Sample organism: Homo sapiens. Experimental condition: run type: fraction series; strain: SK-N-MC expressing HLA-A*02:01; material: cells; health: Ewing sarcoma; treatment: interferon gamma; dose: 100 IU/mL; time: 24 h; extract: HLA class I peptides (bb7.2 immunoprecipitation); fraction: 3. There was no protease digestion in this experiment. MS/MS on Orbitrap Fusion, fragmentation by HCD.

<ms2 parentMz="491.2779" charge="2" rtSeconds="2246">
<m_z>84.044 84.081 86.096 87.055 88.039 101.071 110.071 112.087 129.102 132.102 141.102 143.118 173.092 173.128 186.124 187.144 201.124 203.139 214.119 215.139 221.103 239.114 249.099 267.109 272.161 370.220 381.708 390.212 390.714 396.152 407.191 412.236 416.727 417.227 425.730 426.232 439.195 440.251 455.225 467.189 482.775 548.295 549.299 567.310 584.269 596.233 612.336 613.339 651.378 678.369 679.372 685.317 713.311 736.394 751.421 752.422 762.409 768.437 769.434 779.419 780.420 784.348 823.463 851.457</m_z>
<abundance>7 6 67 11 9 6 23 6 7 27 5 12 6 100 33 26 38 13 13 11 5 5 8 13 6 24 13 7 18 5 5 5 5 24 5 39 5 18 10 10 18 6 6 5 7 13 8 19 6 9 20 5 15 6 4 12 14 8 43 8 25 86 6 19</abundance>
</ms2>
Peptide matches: {"NVRPPNTAL": "near certain"}
Mods: none
Precursor mass error: +0.9 ppm
Explained intensity: 24%
Backbone bonds with an ion: 5 of 8
Protein's organism: Homo sapiens
Neutral mass: 980.541 Da
Residues the ladder does not order: N1-V2, P4-N6
Peak assignments: 132.10: y1 +L, 203.14: y2 +A, 612.34: y6, 768.44: y7 +R, 214.12: b2 +NV, 370.22: b3 +R, 678.37: b6 +PPN, 779.42: b7 +T, 390.21: b7++, 425.73: b8++ +A, 416.73: b8-H2O++, 87.06: a1, 186.12: a2, 751.42: a7, 86.10: immonium L/I, 112.09: immonium R-NH3